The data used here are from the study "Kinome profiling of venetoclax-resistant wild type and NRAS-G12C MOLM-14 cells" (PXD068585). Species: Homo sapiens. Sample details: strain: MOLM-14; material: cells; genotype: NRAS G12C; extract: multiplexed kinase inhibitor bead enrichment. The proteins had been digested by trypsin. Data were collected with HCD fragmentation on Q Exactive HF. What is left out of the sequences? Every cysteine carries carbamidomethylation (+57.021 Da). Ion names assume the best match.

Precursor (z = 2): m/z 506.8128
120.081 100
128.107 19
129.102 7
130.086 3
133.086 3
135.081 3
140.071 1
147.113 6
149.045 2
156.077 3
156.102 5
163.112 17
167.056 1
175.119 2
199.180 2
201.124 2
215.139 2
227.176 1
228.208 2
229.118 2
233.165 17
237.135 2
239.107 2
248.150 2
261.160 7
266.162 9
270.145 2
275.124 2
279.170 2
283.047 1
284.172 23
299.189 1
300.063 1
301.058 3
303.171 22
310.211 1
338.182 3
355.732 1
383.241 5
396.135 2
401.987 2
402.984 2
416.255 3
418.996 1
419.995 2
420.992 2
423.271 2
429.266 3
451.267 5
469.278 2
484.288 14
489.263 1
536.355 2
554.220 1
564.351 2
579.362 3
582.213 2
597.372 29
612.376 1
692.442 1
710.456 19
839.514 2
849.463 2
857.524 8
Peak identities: 147.113 -> y1, 284.172 -> y2, 383.241 -> y3, 484.288 -> y4, 597.372 -> y5, 299.189 -> y5^2, 710.456 -> y6, 355.732 -> y6^2, 857.524 -> y7, 429.266 -> y7^2, 156.102 -> b1, 303.171 -> b2, 416.255 -> b3, 129.102 -> y1-H2O, 130.086 -> y1-NH3, 266.162 -> y2-H2O, 579.362 -> y5-H2O, 692.442 -> y6-H2O, 839.514 -> y7-H2O, 612.376 -> b5-H2O, 128.107 -> a1, 199.180 -> int(LL-CO), 201.124 -> int(TV), 215.139 -> int(LT), 227.176 -> int(LL), 233.165 -> int(FL-CO), 237.135 -> int(VH), 261.160 -> int(FL), 338.182 -> int(TVH), 451.267 -> int(LTVH), 120.081 -> imm. F
Peptide: (+42.01)-LFLLTVHK, probability 0.85
Modifications: acetylation on the N-terminus; Molecular formula: C50H81N11O11; Matched intensity: 81%; Cleavages seen: 7 of 7; Protein: Tyrosine-protein kinase BTK (BTK, Q06187); Position in protein: 29-36; Species: Homo sapiens; Measured neutral mass: 1011.611 Da; Residues the ladder does not order: none